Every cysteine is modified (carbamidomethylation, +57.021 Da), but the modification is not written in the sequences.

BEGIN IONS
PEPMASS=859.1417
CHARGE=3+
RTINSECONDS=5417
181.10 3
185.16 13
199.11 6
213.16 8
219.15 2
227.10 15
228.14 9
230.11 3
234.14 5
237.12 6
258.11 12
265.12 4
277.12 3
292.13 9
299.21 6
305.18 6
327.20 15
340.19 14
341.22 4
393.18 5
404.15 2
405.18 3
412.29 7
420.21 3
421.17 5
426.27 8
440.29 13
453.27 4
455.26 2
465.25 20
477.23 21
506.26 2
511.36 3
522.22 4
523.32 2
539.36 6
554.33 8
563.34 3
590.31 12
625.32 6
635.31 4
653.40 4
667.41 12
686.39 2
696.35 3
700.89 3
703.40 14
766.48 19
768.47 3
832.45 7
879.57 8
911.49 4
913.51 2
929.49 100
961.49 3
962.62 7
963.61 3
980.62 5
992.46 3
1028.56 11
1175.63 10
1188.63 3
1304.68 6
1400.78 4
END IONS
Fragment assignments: 234.14 y2 +SK; 305.18 y3 +A; 420.21 y4 +D; 477.23 y5 +G; 590.31 y6 +I; 703.40 y7 +L; 832.45 y8 +E; 929.49 y9 +P; 465.25 y9^2; 1028.56 y10 +V; 1175.63 y11 +F; 1304.68 y12 +E; 213.16 b2 +IV; 327.20 b4 +GG; 440.29 b5 +I; 539.36 b6 +V; 667.41 b7 +Q; 766.48 b8 +V; 879.57 b9 +I; 980.62 b10 +T; 1400.78 b13 +YQE; 230.11 y5-18^2; 911.49 y9-18; 185.16 a2; 299.21 a4; 412.29 a5; 511.36 a6; 199.11 int. PE-28; 227.10 int. PE; 228.14 int. VQ; 237.12 int. TY-28; 258.11 int. QE; 265.12 int. TY; 277.12 int. EF; 292.13 int. YQ; 340.19 int. PEL; 341.22 int. IVQ; 393.18 int. TYQ; 405.18 int. QEF; 421.17 int. YQE; 453.27 int. PELI; 506.26 int. ITYQ; 522.22 int. TYQE; 625.32 int. PELIGD
Putative peptide: IVGGIVQVITYQEFVPELIGDASK (very strong)
Mods: none | Elemental formula: C119H191N27O36 | Calculated mass: 2574.3945 Da | Mass error: +3.4 ppm | Matched intensity: 87% | Bonds covered: 19 of 23 | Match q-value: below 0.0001 | Neutral mass: 2574.403 Da | Stretches of unproven order: I1-V2, Y11-Q12, S23-K24

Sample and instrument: The proteins underwent trypsin digestion. Precursors were fragmented using HCD.